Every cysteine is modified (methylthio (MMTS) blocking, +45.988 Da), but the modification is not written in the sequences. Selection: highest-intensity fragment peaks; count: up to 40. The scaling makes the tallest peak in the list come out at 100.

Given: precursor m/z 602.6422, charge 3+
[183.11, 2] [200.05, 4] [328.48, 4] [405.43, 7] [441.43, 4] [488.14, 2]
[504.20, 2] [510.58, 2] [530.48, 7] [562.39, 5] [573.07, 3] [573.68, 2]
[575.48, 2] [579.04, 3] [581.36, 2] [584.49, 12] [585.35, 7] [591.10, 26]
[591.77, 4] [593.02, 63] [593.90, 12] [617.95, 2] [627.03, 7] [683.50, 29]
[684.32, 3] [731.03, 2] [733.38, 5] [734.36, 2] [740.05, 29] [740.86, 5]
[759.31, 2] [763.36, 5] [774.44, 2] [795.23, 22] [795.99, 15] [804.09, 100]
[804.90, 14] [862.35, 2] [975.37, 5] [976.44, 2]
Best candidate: AQQILEAHGVDSTHTAK [99%]
Monoisotopic mass: 1804.9068 Da
Bond coverage: 6 of 16
Protein: Phosphotyrosine protein phosphatase I domain-containing protein (BEMITA_LOCUS12598, A0A9P0F8K4)
Matched peaks:
* 759.31 = y7
* 562.39 = y11++
* 627.03 = y12++
* 740.05 = y14++
* 804.09 = y15++
* 328.48 = b3
* 441.43 = b4
* 183.11 = b2-NH3
* 683.50 = b6 or y13++
* 795.23 = b15++ or y15-H2O++

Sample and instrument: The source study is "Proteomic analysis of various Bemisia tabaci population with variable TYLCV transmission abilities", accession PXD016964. This one is from Bemisia tabaci. Sample details: material: whole adult insects; medium: cotton seedlings. Digestion protease: trypsin. Instrument: LTQ Orbitrap Velos. Fragment masses are of low resolution, good to about 0.5 m/z.